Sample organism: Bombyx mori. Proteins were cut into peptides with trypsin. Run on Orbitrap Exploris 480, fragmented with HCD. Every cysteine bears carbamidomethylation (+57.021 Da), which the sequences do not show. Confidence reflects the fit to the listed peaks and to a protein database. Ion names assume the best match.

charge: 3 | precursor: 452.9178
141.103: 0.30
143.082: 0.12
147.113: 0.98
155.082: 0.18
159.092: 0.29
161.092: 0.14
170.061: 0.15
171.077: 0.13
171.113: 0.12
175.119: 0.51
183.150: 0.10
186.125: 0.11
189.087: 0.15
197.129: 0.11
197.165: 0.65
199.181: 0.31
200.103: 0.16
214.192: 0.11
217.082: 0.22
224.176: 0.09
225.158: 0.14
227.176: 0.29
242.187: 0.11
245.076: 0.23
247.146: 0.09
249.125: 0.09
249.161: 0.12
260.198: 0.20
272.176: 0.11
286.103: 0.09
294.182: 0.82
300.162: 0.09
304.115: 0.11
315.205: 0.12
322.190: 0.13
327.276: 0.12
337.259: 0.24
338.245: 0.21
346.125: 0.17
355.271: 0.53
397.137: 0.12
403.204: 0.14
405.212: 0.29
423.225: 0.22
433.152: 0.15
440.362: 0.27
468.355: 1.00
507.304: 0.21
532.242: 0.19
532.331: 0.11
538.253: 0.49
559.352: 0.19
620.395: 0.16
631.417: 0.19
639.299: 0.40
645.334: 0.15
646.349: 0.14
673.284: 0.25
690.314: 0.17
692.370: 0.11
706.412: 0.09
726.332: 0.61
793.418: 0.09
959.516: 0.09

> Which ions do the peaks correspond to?
147.113 is y(1), 161.092 is int(ST-CO), 171.077 is int(ST-H2O), 189.087 is int(ST), 199.181 is int(LI-CO), 214.192 is a(2), 217.082 is int(TD), 224.176 is b(2)-H2O, 225.158 is b(2)-NH3, 227.176 is int(LI), 242.187 is b(2), 245.076 is int(DE), 286.103 is int(STD-H2O), 294.182 is y(2), 304.115 is int(STD), 327.276 is a(3), 337.259 is b(3)-H2O, 338.245 is b(3)-NH3, 346.125 is int(TDE), 355.271 is b(3), 405.212 is y(3)-H2O, 423.225 is y(3), 440.362 is a(4), 468.355 is b(4), 538.253 is y(4), 631.417 is b(5), 639.299 is y(5), 726.332 is y(6)

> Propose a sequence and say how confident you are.
KLILYSTDEFK
Match confidence: confident, 99%